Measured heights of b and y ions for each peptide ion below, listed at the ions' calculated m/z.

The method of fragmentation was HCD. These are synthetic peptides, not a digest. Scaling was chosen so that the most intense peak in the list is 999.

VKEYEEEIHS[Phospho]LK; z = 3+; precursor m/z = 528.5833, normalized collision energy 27
```text
147.113/170 <y1+>
228.171/240 <b2+>
260.197/140 <y2+>
282.631/90 <y4++>
339.173/140 <y5++>
357.213/130 <b3+>
403.694/50 <y6++>
427.195/130 <y3+>
454.206/50 <b7++>
468.215/40 <y7++>
532.737/70 <y8++>
564.254/260 <y4+>
579.277/70 <b9++>
614.268/360 <y9++>
649.319/60 <b5+>
677.338/160 <y5+>
678.790/999 <y10++>
742.837/420 <y11++>
778.362/70 <b6+>
806.381/70 <y6+>
907.404/240 <b7+>
935.423/60 <y7+>
1020.488/60 <b8+>
1064.466/70 <y8+>
```

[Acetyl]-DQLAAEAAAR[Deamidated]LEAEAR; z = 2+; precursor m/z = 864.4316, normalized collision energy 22
```text
175.119/180 <y1+>
246.156/360 <y2+>
286.103/300 <b2+>
375.199/330 <y3+>
399.187/589 <b3+>
446.236/549 <y4+>
470.225/999 <b4+>
541.262/619 <b5+>
575.278/619 <y5+>
670.304/689 <b6+>
688.362/649 <y6+>
741.341/989 <b7+>
812.378/899 <b8+>
845.448/509 <y7+>
883.416/699 <b9+>
916.485/759 <y8+>
987.522/669 <y9+>
1040.501/30 <b10+>
1058.559/679 <y10+>
1153.585/280 <b11+>
1187.601/370 <y11+>
1258.639/450 <y12+>
1282.627/100 <b12+>
1329.676/240 <y13+>
1353.664/50 <b13+>
```

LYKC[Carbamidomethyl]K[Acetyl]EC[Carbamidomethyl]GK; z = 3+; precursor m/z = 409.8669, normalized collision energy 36
```text
147.113/160 <y1+>
204.134/300 <y2+>
364.165/739 <y3+>
412.175/50 <y6++>
476.223/450 <y7++>
493.208/390 <y4+>
557.755/70 <y8++>
663.313/360 <y5+>
823.344/999 <y6+>
951.439/90 <y7+>
```

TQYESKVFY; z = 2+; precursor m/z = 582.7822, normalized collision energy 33
```text
182.081/320 <y1+>
230.114/999 <b2+>
329.150/240 <y2+>
393.177/100 <b3+>
418.711/30 <b7++>
428.218/20 <y3+>
492.245/20 <b8++>
522.219/50 <b4+>
556.313/80 <y4+>
609.251/30 <b5+>
643.345/220 <y5+>
737.346/50 <b6+>
772.388/140 <y6+>
836.415/180 <b7+>
935.451/280 <y7+>
```

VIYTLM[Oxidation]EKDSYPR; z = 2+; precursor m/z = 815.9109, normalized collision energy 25
```text
213.160/125 <b2+>
272.172/125 <y2+>
522.267/500 <y4+>
628.303/250 <y10++>
637.294/125 <y5+>
709.835/999 <y11++>
766.377/125 <y12++>
1041.467/250 <y8+>
1109.555/250 <b9+>
```

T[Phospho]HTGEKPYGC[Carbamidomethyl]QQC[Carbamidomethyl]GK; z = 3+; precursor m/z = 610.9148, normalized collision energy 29
```text
147.113/90 <y1+>
204.134/170 <y2+>
319.080/70 <b2+>
364.165/190 <y3+>
390.660/20 <y6++>
492.223/80 <y4+>
500.702/10 <y8++>
549.229/619 <y9++>
613.276/160 <y10++>
620.282/100 <y5+>
677.798/30 <y11++>
706.308/360 <y12++>
734.287/30 <b6+>
756.832/999 <y13++>
780.313/130 <y6+>
825.362/50 <y14++>
837.334/470 <y7+>
1000.398/170 <y8+>
1097.450/280 <y9+>
```

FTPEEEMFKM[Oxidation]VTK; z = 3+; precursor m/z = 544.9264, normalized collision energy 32
```text
147.113/250 <y1+>
248.160/100 <y2+>
249.123/320 <b2+>
494.264/50 <y4+>
579.780/160 <y9++>
622.359/80 <y5+>
644.302/230 <y10++>
692.828/999 <y11++>
743.352/40 <y12++>
769.428/110 <y6+>
900.468/80 <y7+>
1029.511/40 <y8+>
1158.553/110 <y9+>
1287.596/30 <y10+>
```

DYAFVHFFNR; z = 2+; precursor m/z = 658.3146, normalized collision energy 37
```text
175.119/190 <y1+>
279.098/999 <b2+>
289.162/60 <y2+>
350.135/739 <b3+>
360.682/380 <y5++>
410.217/60 <y6++>
436.230/250 <y3+>
483.751/30 <y7++>
497.203/70 <b4+>
519.269/30 <y8++>
583.299/659 <y4+>
596.271/10 <b5+>
720.358/849 <y5+>
733.330/20 <b6+>
819.426/440 <y6+>
966.494/260 <y7+>
1037.532/200 <y8+>
```